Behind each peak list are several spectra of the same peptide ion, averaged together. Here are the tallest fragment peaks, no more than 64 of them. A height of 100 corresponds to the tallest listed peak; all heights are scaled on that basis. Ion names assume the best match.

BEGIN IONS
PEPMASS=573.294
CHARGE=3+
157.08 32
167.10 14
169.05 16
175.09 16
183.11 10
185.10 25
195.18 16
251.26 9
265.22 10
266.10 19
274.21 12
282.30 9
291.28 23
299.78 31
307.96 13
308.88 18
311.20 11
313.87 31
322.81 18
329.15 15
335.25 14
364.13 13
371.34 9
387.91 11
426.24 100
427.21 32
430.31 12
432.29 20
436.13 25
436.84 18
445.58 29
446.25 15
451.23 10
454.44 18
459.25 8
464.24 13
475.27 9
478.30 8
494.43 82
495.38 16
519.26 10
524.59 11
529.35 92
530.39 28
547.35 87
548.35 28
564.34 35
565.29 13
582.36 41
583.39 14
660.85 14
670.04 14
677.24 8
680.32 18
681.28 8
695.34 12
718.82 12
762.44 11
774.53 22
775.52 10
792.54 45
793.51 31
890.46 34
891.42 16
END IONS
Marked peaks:
y1	175.09
y3	329.15
y4	426.24
y6	680.32
y8	890.46
y9^2	494.43
b2	185.10
b3	282.30
b6	547.35
y3-H2O	311.20
y6-H3PO4	582.36
b2-H2O	167.10
b6-H2O	529.35
b10-H2O^2	454.44
a2 or y1-H2O	157.08
y4+i	427.21
b6-H2O+i	530.39
b6+i	548.35
y6-H3PO4+i	583.39
y6+i	681.28
y8+i	891.42
Leading candidate: LAPPPAPSPPLSS(ph)PPGR
Assignment confidence: 80%
Runners-up: LAPPPAPSPPLS(ph)SPPGR [15%]

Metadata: Biological source: Zea mays. Fragmentation used: HCD. Fragments were measured at unit resolution, so match them within 0.5 m/z.